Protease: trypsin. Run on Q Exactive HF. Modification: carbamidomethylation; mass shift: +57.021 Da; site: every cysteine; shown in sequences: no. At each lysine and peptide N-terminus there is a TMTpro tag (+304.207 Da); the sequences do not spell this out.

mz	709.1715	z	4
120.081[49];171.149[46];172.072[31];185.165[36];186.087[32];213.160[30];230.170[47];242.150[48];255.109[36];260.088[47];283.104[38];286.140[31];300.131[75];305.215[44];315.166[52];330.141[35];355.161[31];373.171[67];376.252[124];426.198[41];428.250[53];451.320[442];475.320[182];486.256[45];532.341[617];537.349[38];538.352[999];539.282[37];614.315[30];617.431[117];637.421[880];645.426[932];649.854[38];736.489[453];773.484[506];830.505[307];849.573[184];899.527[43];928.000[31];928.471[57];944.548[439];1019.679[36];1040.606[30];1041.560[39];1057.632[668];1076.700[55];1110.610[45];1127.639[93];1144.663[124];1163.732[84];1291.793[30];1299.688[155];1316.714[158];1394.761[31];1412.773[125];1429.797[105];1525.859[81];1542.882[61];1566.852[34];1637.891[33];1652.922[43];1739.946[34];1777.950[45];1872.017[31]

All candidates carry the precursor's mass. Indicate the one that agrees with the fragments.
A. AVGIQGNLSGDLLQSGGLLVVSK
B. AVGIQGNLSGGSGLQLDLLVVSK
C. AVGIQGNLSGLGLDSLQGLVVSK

A, namely AVGIQGNLSGDLLQSGGLLVVSK.

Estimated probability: 99%
Fragment assignments: 538.35: y2, 645.43: b4, 637.42: y3, 1057.63: b8, 532.34: b3, 773.48: b5, 736.49: y4, 451.32: y1, 944.55: b7, 830.51: b6, 849.57: y5, 475.32: b2, 1316.71: b11, 1299.69: b11-17, 1412.77: b12-17, 376.25: b1, 1144.66: b9, 617.43: a4, 1429.80: b12, 1127.64: b9-17, 1163.73: y9, 1525.86: b13-17, 300.13: internal QGN, 373.17: internal LSGD, 1542.88: b13, 1076.70: y8, 315.17: internal NLS, 242.15: internal IQ, 260.09: internal SGD, 305.22: tag ion, 1652.92: b14-18, 185.17: internal LV-28, 1019.68: y7, 330.14: internal QSGG, 1739.95: b15-18, 186.09: internal QG, 1872.02: b17, 286.14: internal GDL, 172.07: internal GN, 1040.61: b8-17, 1291.79: y10, 213.16: internal LV